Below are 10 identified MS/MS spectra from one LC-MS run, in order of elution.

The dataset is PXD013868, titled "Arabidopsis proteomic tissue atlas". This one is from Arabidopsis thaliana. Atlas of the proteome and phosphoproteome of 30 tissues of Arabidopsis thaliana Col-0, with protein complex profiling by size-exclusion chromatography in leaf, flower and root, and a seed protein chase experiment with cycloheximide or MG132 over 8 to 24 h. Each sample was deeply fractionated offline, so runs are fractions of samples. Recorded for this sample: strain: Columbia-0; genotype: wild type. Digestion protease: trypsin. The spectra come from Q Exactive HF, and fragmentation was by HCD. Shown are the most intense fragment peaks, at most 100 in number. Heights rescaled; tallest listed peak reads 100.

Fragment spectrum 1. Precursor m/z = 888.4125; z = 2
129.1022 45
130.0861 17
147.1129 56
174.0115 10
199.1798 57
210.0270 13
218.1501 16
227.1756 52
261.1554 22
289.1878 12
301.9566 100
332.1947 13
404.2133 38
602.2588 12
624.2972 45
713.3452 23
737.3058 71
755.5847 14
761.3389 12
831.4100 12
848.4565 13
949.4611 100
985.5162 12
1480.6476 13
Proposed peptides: {"SSNEEGWHQIQFAGGK at M+1": 0.90}
Chemical formula: C77H111N23O26; Order taken from the database: S1-W7, Q9-F12
Annotation: 147.1129 [y1+], 261.1554 [y3+], 332.1947 [y4+], 848.4565 [y8+], 985.5162 [y9+], 129.1022 [y1-H2O+], 130.0861 [y1-NH3+]

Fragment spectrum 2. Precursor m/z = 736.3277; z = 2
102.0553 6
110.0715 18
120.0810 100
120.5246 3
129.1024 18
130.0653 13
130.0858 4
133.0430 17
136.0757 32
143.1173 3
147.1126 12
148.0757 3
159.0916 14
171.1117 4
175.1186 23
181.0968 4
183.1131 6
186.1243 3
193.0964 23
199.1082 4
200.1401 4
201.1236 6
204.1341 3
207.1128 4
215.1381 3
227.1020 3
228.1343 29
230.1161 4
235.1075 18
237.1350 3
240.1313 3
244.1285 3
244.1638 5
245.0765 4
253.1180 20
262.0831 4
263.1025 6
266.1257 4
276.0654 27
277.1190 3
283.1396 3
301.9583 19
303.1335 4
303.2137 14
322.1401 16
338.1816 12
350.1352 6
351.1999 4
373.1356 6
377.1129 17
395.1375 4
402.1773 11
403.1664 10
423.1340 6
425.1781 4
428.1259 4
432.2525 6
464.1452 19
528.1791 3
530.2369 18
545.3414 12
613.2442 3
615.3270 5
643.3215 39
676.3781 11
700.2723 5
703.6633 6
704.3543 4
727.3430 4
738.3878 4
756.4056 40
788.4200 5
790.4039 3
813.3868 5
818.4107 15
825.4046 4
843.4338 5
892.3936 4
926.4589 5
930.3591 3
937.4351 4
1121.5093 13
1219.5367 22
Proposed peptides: {"TYHQLISTC(+57.02)DFS": 0.99}
Chemical formula: C64H94N16O22S; Order taken from the database: T1-H3, C9-D10, F11-S12
Annotation: 253.1180 [y2+], 528.1791 [y4+], 402.1773 [b3+], 530.2369 [b4+], 643.3215 [b5+], 756.4056 [b6+], 843.4338 [b7+], 1219.5367 [b10+], 235.1075 [y2-H2O+], 350.1352 [y3-H2O+], 738.3878 [b6-H2O+], 615.3270 [a5+], 377.1129 [internal-TC(+57.02)D], 423.1340 [internal-C(+57.02)DF], 464.1452 [internal-STC(+57.02)D], 110.0715 [Imm-H], 120.0810 [Imm-F], 133.0430 [Imm-C(cam)], 136.0757 [Imm-Y]

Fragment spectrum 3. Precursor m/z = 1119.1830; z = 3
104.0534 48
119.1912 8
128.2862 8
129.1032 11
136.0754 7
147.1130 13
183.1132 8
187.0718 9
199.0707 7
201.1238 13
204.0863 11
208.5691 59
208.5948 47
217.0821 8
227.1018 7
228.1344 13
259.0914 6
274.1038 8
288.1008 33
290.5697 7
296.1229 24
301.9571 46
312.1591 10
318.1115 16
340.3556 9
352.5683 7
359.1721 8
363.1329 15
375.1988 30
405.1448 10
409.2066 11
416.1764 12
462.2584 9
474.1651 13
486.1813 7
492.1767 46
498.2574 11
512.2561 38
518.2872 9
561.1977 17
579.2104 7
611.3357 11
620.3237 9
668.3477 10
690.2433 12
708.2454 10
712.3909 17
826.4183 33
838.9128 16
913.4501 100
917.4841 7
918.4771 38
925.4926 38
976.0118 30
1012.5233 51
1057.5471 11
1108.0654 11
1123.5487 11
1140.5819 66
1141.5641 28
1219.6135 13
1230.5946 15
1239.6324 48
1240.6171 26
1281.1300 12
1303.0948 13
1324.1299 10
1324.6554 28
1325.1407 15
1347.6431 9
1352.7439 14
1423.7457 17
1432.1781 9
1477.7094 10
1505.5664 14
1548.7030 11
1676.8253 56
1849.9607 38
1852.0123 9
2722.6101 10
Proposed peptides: {"SSMGESESTDETYTPESIALVQVSGTGVHNNK at M+1": 0.99}
Chemical formula: C138H220N38O57S; Order taken from the database: S1-G4, S8-E11, P15-I18, G25-T26
Annotation: 147.1130 [y1+], 375.1988 [y3+], 512.2561 [y4+], 611.3357 [y5+], 668.3477 [y6+], 826.4183 [y8+], 913.4501 [y9+], 1012.5233 [y10+], 1140.5819 [y11+], 1239.6324 [y12+], 620.3237 [y12++], 1352.7439 [y13+], 1423.7457 [y14+], 712.3909 [y14++], 1849.9607 [y18+], 925.4926 [y18++], 976.0118 [y19++], 1057.5471 [y20++], 1108.0654 [y21++], 1324.1299 [y25++], 1432.1781 [y27++], 363.1329 [b4+], 492.1767 [b5+], 579.2104 [b6+], 708.2454 [b7+], 1505.5664 [b14+], 129.1032 [y1-H2O+], 498.2574 [y10-NH3++], 1123.5487 [y11-NH3+], 288.1008 [b3-H2O+], 474.1651 [b5-H2O+], 561.1977 [b6-H2O+], 690.2433 [b7-H2O+], 183.1132 [internal-SI-H2O], 187.0718 [internal-GE], 199.0707 [internal-ES-H2O], 201.1238 [internal-SI], 217.0821 [internal-ES], 227.1018 [internal-PE], 228.1344 [internal-VQ], 274.1038 [internal-GES], 318.1115 [internal-MGE], 405.1448 [internal-SMGE], 104.0534 [Imm-M], 136.0754 [Imm-Y]

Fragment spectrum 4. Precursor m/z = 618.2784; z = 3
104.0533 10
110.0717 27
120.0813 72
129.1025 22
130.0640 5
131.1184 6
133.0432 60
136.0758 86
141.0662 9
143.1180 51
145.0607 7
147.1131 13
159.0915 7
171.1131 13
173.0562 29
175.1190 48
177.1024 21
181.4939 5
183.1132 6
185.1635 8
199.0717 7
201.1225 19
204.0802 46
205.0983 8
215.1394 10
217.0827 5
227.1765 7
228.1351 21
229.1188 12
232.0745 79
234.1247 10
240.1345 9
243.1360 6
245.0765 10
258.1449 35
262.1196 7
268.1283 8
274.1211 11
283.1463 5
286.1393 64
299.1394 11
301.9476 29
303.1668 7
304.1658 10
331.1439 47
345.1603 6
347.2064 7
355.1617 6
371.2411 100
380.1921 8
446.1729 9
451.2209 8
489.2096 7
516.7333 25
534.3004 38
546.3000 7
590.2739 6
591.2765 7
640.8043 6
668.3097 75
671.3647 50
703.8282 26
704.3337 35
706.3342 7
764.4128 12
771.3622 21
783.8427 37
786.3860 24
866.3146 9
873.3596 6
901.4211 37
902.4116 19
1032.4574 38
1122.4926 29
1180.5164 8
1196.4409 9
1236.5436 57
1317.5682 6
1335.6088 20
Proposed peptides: {"N(+0.98)GLC(+57.02)AVGFMDDHYPVR at M+1": 0.90}
Chemical formula: C80H118N22O25S2; Order taken from the database: N1-G2, P14-V15
Annotation: 175.1190 [y1+], 371.2411 [y3+], 534.3004 [y4+], 671.3647 [y5+], 786.3860 [y6+], 901.4211 [y7+], 1032.4574 [y8+], 516.7333 [y8++], 590.2739 [y9++], 1236.5436 [y10+], 1335.6088 [y11+], 668.3097 [y11++], 703.8282 [y12++], 783.8427 [y13++], 173.0562 [b2+], 286.1393 [b3+], 446.1729 [b4+], 268.1283 [b3-H2O+], 145.0607 [a2+], 258.1449 [a3+], 143.1180 [internal-GL-CO], 171.1131 [internal-GL], 177.1024 [internal-GF-CO], 204.0802 [internal-C(+57.02)A-CO], 205.0983 [internal-GF], 228.1351 [internal-AVG], 232.0745 [internal-C(+57.02)A], 274.1211 [internal-LC(+57.02)], 304.1658 [internal-VGF], 331.1439 [internal-GLC(+57.02)], 345.1603 [internal-LC(+57.02)A], 104.0533 [Imm-M], 110.0717 [Imm-H], 120.0813 [Imm-F], 133.0432 [Imm-C(cam)], 136.0758 [Imm-Y], 704.3337 [y12++ isotope]

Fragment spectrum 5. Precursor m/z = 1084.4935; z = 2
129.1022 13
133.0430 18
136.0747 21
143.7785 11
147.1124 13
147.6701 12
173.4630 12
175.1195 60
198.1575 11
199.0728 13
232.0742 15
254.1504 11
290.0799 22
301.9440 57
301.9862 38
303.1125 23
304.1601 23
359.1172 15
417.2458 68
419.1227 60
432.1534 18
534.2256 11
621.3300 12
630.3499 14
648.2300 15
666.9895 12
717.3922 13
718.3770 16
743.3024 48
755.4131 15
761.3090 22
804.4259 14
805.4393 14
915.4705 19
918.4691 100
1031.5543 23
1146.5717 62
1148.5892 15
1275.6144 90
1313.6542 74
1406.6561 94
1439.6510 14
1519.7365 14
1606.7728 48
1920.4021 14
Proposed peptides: {"AAC(+57.02)EESLMEDINSSNVLER at M+1": 0.99}
Chemical formula: C86H143N25O36S2; Order taken from the database: A1-C3, N15-V16
Annotation: 175.1195 [y1+], 304.1601 [y2+], 417.2458 [y3+], 630.3499 [y5+], 717.3922 [y6+], 804.4259 [y7+], 918.4691 [y8+], 1031.5543 [y9+], 1146.5717 [y10+], 1275.6144 [y11+], 1406.6561 [y12+], 1519.7365 [y13+], 1606.7728 [y14+], 303.1125 [b3+], 432.1534 [b4+], 648.2300 [b6+], 761.3090 [b7+], 743.3024 [b7-H2O+], 232.0742 [internal-AC(+57.02)], 290.0799 [internal-C(+57.02)E], 419.1227 [internal-C(+57.02)EE], 133.0430 [Imm-C(cam)]

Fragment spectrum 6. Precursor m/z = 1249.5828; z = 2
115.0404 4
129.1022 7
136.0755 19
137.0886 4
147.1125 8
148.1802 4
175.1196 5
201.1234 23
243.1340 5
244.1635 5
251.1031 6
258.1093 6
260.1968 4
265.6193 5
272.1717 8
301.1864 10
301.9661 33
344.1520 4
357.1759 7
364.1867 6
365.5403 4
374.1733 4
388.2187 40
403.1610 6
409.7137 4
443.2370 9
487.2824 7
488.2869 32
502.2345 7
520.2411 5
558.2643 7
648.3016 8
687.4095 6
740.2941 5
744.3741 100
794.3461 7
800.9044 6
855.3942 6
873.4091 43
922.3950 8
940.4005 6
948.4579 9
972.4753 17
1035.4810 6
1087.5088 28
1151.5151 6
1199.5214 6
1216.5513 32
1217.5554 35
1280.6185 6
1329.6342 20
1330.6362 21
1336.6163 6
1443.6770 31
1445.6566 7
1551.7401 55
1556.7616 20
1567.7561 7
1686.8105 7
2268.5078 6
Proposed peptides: {"TVYSSC(+57.02)LELNLEDVEPC(+57.02)VSGPK at M+2": 0.99}
Chemical formula: C106H170N26O39S2; Protein match: Aconitate hydratase 1 (ACO1, Q42560); Protein's organism: Arabidopsis thaliana; Order taken from the database: T1-V2, S4-E8, P16-C17
Annotation: 147.1125 [y1+], 244.1635 [y2+], 301.1864 [y3+], 388.2187 [y4+], 487.2824 [y5+], 744.3741 [y7+], 873.4091 [y8+], 972.4753 [y9+], 1087.5088 [y10+], 1216.5513 [y11+], 1329.6342 [y12+], 1443.6770 [y13+], 1556.7616 [y14+], 201.1234 [b2+], 364.1867 [b3+], 940.4005 [b8+], 1280.6185 [b11+], 129.1022 [y1-H2O+], 855.3942 [y8-H2O+], 1199.5214 [y11-NH3+], 520.2411 [b5-H2O+], 922.3950 [b8-H2O+], 1035.4810 [b9-H2O+], 243.1340 [internal-LE], 251.1031 [internal-YS], 357.1759 [internal-ELN], 403.1610 [internal-C(+57.02)LE], 136.0755 [Imm-Y], 1217.5554 [y11+ isotope], 1330.6362 [y12+ isotope]

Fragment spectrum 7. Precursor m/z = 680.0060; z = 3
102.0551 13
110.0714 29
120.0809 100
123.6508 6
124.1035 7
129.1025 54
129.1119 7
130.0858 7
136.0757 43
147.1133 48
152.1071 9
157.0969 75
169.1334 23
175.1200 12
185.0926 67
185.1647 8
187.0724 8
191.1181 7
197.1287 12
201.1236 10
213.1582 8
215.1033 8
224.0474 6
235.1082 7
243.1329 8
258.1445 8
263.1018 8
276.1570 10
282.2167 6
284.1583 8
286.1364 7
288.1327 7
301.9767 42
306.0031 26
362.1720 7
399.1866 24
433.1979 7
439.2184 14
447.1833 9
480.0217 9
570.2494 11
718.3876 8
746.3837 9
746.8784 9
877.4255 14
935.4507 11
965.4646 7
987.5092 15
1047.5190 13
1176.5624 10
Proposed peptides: {"SPVDFTTLELHNLMYEK at M+1": 0.99}
Chemical formula: C92H141N21O29S; Order taken from the database: S1-P2, T6-L8, L10-L13
Annotation: 147.1133 [y1+], 276.1570 [y2+], 439.2184 [y3+], 570.2494 [y4+], 1047.5190 [y8+], 1176.5624 [y9+], 746.3837 [y12++], 877.4255 [y14++], 185.0926 [b2+], 284.1583 [b3+], 399.1866 [b4+], 129.1025 [y1-H2O+], 130.0858 [y1-NH3+], 258.1445 [y2-H2O+], 157.0969 [a2+], 169.1334 [internal-PV-CO], 197.1287 [internal-PV], 215.1033 [internal-VD], 235.1082 [internal-DF-CO], 243.1329 [internal-LE], 263.1018 [internal-DF], 362.1720 [internal-VDF], 102.0551 [Imm-E], 110.0714 [Imm-H], 120.0809 [Imm-F], 136.0757 [Imm-Y]

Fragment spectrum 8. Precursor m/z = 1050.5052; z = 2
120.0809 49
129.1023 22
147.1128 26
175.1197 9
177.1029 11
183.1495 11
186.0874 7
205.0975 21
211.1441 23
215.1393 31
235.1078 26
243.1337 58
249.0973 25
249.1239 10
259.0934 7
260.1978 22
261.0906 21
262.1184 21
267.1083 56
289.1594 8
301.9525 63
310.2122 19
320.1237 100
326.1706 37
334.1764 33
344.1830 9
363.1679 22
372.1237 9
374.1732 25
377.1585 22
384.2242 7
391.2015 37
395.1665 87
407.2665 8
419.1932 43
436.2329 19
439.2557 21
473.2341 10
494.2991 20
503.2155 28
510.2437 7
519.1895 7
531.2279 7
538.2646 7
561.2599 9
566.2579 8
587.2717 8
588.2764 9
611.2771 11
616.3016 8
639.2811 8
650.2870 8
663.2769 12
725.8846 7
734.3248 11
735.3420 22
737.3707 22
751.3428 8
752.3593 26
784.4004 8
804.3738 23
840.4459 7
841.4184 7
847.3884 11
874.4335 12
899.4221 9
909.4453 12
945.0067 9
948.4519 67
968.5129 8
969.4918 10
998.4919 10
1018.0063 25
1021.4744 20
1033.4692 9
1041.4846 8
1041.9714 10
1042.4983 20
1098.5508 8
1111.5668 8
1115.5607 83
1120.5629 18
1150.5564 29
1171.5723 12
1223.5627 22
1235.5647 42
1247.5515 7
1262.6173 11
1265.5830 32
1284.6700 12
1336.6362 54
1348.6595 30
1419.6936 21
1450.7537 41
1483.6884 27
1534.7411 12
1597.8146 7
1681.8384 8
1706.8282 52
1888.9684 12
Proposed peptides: {"GFDVFNALDVM(+15.99)HNESFLK at M+1": 0.95}
Chemical formula: C95H139N23O29S; Protein match: Glycylpeptide N-tetradecanoyltransferase 1 (NMT1, Q9LTR9); Protein's organism: Arabidopsis thaliana; Order taken from the database: G1-F2, H12-E14
Annotation: 147.1128 [y1+], 260.1978 [y2+], 407.2665 [y3+], 494.2991 [y4+], 874.4335 [y7+], 1021.4744 [y8+], 1120.5629 [y9+], 1235.5647 [y10+], 1348.6595 [y11+], 1419.6936 [y12+], 205.0975 [b2+], 320.1237 [b3+], 419.1932 [b4+], 566.2579 [b5+], 751.3428 [b7+], 129.1023 [y1-H2O+], 1171.5723 [y10-CH4SO+], 663.2769 [b6-NH3+], 734.3248 [b7-NH3+], 847.3884 [b8-NH3+], 177.1029 [a2+], 538.2646 [a5+], 1018.0063 [precursor-CH4SO++], 1041.4846 [precursor-NH3++], 120.0809 [Imm-F]

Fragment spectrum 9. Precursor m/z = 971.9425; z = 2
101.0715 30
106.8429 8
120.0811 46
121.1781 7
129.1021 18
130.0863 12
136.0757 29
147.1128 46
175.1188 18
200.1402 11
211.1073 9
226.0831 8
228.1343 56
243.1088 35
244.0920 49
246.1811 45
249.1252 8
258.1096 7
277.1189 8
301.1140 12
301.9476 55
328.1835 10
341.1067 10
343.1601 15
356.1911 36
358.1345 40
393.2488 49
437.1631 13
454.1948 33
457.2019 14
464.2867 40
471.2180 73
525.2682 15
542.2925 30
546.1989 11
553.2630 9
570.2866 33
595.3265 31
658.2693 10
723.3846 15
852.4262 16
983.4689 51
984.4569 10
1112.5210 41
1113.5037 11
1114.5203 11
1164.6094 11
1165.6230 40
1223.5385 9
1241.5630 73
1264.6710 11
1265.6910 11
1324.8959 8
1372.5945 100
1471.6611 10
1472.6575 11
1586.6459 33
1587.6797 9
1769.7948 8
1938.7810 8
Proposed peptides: {"LNQDVMEEMEQMAFVK at M+1": 0.99}
Chemical formula: C82H132N20O28S3; Order taken from the database: L1-N2
Annotation: 147.1128 [y1+], 246.1811 [y2+], 393.2488 [y3+], 464.2867 [y4+], 595.3265 [y5+], 723.3846 [y6+], 852.4262 [y7+], 983.4689 [y8+], 1241.5630 [y10+], 1372.5945 [y11+], 1471.6611 [y12+], 228.1343 [b2+], 356.1911 [b3+], 471.2180 [b4+], 570.2866 [b5+], 129.1021 [y1-H2O+], 130.0863 [y1-NH3+], 1223.5385 [y10-H2O+], 211.1073 [b2-NH3+], 454.1948 [b4-NH3+], 553.2630 [b5-NH3+], 200.1402 [a2+], 542.2925 [a5+], 243.1088 [internal-NQ], 244.0920 [internal-QD], 258.1096 [internal-EQ], 343.1601 [internal-QDV], 358.1345 [internal-NQD], 457.2019 [internal-NQDV], 101.0715 [Imm-Q], 120.0811 [Imm-F], 1472.6575 [y12+ isotope]

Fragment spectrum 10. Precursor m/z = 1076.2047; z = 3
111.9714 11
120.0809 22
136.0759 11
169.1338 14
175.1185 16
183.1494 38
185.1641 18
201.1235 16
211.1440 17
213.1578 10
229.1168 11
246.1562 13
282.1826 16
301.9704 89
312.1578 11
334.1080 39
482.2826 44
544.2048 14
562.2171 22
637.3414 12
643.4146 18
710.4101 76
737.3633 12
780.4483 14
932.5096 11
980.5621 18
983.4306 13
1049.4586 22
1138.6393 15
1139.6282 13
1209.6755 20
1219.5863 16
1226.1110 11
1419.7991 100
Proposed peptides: {"EVGEM(+15.99)PDQVFAEFDPVPIASASLAQVHVAR at M+1": 0.90}
Chemical formula: C143H221N37O46S; Order taken from the database: E1-V2, G3-M5, P6-V16, P17-I18, S20-A21, S22-L23, A24-V26, H27-V28
Annotation: 175.1185 [y1+], 246.1562 [y2+], 482.2826 [y4+], 780.4483 [y7+], 980.5621 [y9+], 1138.6393 [y11+], 1209.6755 [y12+], 1419.7991 [y14+], 710.4101 [y14++], 229.1168 [b2+], 562.2171 [b5+], 544.2048 [b5-H2O+], 201.1235 [a2+], 183.1494 [internal-PI-CO], 211.1440 [internal-PI], 282.1826 [internal-PIA], 312.1578 [internal-DPV], 334.1080 [internal-GEM(+15.99)], 120.0809 [Imm-F]